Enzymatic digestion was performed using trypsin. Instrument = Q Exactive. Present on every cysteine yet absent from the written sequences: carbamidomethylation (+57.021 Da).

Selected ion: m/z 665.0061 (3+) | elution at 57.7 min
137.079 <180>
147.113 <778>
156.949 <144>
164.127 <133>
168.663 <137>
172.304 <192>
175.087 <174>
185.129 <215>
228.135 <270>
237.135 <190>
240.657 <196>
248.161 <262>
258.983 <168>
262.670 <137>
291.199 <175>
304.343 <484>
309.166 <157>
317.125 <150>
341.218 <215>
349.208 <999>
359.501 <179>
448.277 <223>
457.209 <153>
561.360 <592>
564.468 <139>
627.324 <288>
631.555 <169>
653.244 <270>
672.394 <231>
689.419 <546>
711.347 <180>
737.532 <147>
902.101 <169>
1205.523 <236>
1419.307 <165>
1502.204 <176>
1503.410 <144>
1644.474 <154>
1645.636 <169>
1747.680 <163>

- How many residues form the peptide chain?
  It contains 17 residues.

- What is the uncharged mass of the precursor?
  The expression (m/z − 1.00728) × 3 evaluates to 1991.996 Da.

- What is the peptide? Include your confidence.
  VQVHYYEDGNVQLVTTK
Estimated confidence: 99%
Close rivals: n/a

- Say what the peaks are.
  147.113 [y(1)] | 248.161 [y(2)] | 349.208 [y(3)] | 448.277 [y(4)] | 561.360 [y(5)] | 689.419 [y(6)] | 228.135 [b(2)] | 627.324 [b(5)] | 1205.523 [b(10)] | 672.394 [y(6)-NH3] | 237.135 [internal VH] | 341.218 [internal VQL]

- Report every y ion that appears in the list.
  y1, y2, y3, y4, y5 and y6.